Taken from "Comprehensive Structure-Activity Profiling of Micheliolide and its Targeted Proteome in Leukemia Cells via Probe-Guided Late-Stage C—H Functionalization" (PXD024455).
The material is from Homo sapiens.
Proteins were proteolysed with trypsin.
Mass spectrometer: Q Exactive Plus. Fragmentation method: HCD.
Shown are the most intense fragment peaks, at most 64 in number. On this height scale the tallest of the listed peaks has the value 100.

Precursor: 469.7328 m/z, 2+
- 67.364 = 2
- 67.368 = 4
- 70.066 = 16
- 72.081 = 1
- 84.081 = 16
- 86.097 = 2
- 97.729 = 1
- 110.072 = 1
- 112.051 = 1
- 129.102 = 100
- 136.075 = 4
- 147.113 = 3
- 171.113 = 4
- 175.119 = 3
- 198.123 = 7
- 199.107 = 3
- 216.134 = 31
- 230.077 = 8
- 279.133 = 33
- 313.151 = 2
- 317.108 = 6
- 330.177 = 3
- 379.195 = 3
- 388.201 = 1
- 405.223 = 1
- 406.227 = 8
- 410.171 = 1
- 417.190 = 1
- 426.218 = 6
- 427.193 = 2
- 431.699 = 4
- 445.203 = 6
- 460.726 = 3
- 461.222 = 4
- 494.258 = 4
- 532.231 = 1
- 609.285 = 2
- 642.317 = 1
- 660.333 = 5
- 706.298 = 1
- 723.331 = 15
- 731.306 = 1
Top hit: SKNDSKPY
Confidence: 0.99
Modified residues: none
Elemental formula: C40H63N11O15
Monoisotopic mass: 937.4505 Da
Intensity explained: 56%
Cleavages seen: 7 of 7
Precursor neutral mass: 937.451 Da
Order taken from the database: none
Peak labels: 70.066 (imm(P)) | 84.081 (imm(K-NH3)) | 136.075 (imm(Y)) | 198.123 (b2-H2O) | 199.107 (b2-NH3) | 216.134 (b2) | 230.077 (int(ND)) | 279.133 (y2) | 313.151 (b3-NH3) | 317.108 (int(NDS)) | 330.177 (b3) | 379.195 (b7++) | 426.218 (y7++) | 427.193 (b4-H2O) | 445.203 (b4) | 460.726 (prec-H2O++) | 461.222 (prec-NH3++) | 494.258 (y4) | 532.231 (b5) | 609.285 (y5) | 642.317 (b6-H2O) | 660.333 (b6) | 706.298 (y6-NH3) | 723.331 (y6)